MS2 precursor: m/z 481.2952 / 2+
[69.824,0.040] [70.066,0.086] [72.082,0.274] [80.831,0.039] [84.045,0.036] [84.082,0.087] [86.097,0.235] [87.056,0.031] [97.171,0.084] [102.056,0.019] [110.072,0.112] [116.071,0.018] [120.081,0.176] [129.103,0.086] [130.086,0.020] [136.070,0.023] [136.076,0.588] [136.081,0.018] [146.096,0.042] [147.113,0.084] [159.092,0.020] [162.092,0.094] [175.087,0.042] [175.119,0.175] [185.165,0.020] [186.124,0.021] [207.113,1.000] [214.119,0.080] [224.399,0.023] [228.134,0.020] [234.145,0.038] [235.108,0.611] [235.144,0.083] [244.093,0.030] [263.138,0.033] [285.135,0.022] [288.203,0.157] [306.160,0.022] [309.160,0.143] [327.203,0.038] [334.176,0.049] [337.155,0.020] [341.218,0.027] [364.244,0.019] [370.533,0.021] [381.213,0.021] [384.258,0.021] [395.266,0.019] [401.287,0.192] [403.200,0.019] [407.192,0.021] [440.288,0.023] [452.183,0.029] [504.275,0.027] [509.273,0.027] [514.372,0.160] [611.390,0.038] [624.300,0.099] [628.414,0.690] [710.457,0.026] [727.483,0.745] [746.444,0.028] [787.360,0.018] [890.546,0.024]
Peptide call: AYVNLLLR - 99%
Molecular formula: C45H76N12O11; Calculated monoisotopic mass: 960.5757 Da; Backbone bonds with an ion: 7 of 7; Protein match: Glycerol-3-phosphate acyltransferase 4, isoform D (Gpat4, A0A0B4LGJ9); Measured neutral mass: 960.576 Da
Fragment ions: y1+ 175.119; y2+ 288.203; y3+ 401.287; y4+ 514.372; y5+ 628.414; y6+ 727.483; y6++ 364.244; y7+ 890.546; b2+ 235.108; b3+ 334.176; y3-NH3+ 384.258; y5-NH3+ 611.390; y6-NH3+ 710.457; a2+ 207.113; internal VN-CO 186.124; internal VN 214.119; internal NL 228.134; internal YV-CO 235.144; internal YV 263.138; internal VNL 327.203; internal NLL 341.218; internal VNLL 440.288; imm V 72.082; imm L/I 86.097; imm N 87.056; imm Y 136.076

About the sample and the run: Origin (species): Drosophila melanogaster. The digest was prepared with trypsin. Fragmentation: HCD; instrument: Q Exactive Plus.